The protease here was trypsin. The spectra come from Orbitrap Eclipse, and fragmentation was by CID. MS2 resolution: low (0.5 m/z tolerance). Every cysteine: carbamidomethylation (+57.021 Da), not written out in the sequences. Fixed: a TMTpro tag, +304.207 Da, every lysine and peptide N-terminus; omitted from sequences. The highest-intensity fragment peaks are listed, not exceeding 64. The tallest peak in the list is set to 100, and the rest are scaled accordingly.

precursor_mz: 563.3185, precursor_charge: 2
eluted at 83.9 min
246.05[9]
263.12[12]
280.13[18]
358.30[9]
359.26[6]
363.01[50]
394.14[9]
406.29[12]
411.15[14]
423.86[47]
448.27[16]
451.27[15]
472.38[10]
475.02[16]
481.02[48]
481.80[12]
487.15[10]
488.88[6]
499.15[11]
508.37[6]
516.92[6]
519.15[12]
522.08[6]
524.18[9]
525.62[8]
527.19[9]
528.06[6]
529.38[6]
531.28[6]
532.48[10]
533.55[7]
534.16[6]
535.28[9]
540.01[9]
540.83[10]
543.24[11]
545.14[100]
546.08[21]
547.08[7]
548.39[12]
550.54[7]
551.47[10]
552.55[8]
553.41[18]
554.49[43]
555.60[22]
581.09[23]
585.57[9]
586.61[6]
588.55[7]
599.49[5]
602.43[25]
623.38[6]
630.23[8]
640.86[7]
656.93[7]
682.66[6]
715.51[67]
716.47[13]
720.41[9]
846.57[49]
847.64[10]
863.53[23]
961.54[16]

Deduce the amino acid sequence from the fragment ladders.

The precursor, m/z 563.3185 with charge state 2+, has neutral mass 1124.622 Da.

y series, C-terminal residue first, counted from water plus a proton (19.018):
y2 280.13: +261.11 = tentatively C(+57.02) + T, or F + N, or M(+15.99) + N, order unknown
y3 411.15: +131.02 = M
y4 524.18: +113.03 = L/I
y5 623.38: +99.20 = V
y6 720.41: +97.03 = P
Taking the last y ion from MH+ leaves 405.22 = T with the terminal +304.21

From the N-terminus, the b series, with one proton (1.007) as its origin:
b1 406.29: +405.28 = T with the terminal +304.21
b3 602.43: +196.14 = tentatively P + V, order unknown
b4 715.51: +113.08 = L/I
b5 846.57: +131.06 = M
Spacing between the final b ion and MH+ minus water: 261.05 = tentatively C(+57.02) + T, or F + N, or M(+15.99) + N, order unknown

Putting the steps together: TPVLM[261.11]. This is not a full sequence. Each L may be isoleucine.

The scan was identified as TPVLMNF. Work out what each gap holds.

Gap 261.11 -> NF (261.111)
Peptide mass: 1124.622 Da (calculated).

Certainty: secure, 98%
Assigned peaks: {"715.51": "b4", "846.57": "b5", "554.49": "p-H2O(2+)", "602.43": "b3", "280.13": "y2", "411.15": "y3", "716.47": "b4 iso1", "263.12": "y2-NH3", "406.29": "b1", "847.64": "b5 iso1", "720.41": "y6", "394.14": "y3-NH3", "524.18": "y4", "623.38": "y5"}